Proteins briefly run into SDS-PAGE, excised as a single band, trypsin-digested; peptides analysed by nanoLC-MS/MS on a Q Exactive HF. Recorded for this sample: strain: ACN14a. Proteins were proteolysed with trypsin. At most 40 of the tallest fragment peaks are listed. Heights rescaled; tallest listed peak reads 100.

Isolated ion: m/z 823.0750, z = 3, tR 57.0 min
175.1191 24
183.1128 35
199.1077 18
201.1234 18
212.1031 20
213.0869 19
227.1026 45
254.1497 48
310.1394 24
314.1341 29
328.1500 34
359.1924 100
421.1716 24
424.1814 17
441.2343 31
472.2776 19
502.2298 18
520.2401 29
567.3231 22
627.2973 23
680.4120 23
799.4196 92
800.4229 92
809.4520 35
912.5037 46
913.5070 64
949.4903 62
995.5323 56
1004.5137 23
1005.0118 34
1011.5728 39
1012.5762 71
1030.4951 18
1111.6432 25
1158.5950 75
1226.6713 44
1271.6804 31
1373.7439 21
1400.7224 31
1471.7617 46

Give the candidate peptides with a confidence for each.
1) GGPETQPDTIAEIYWELYTKR (99%)

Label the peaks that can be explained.
1158.5950 y8, 949.4903 y15 2+, 995.5323 y7, 1471.7617 y11, 809.4520 y6, 328.1500 int. PET, 1005.0118 y16-NH3 2+, 1271.6804 y9, 1400.7224 y10, 314.1341 int. PDT, 310.1394 int. PET-H2O, 175.1191 y1, 627.2973 int. PDTIAE, 680.4120 y5, 1004.5137 y16-H2O 2+, 567.3231 y4, 212.1031 b3, 424.1814 b5-H2O

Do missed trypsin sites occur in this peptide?
1, on the C-terminal side of K20.

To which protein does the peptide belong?
Short chain dehydrogenase (FRAAL2466, Q0RMY1), residues 194 to 214.